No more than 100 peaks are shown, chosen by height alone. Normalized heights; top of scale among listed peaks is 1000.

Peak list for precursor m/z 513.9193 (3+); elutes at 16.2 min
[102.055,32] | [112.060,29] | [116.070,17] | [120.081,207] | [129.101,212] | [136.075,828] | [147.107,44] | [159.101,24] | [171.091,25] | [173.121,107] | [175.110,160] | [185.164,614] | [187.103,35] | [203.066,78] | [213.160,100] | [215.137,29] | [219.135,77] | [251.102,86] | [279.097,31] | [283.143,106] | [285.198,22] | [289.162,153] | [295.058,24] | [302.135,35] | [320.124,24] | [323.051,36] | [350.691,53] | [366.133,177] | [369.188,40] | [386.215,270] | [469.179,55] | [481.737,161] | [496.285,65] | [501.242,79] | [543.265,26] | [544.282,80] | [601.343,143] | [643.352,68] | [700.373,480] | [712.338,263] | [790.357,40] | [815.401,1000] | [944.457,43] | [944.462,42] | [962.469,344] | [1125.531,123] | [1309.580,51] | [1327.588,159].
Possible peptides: {"LVSDYFN[+0.9840]GKEPNR": "very high, 99%"}
Calculated mass: 1538.7365 Da
Mass error: -0.3 ppm
Matched intensity: 72%
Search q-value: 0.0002
Observed mass: 1538.736 Da
Peak annotations:
mz,ion
102.06,imm. E
120.08,imm. F
136.08,imm. Y
185.16,a2
203.07,SD internal
213.16,b2
251.10,DY-CO internal
279.10,DY internal
289.16,y2
302.14,VSD internal
320.12,FN[+0.9840]G internal
350.69,y6++
369.19,y3-NH3
386.22,y3
481.74,y8++
643.35,y5
700.37,y6
815.40,y7
944.46,y8-H2O
962.47,y8
1125.53,y9
1309.58,y11-H2O
1327.59,y11

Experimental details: Cleaved with trypsin.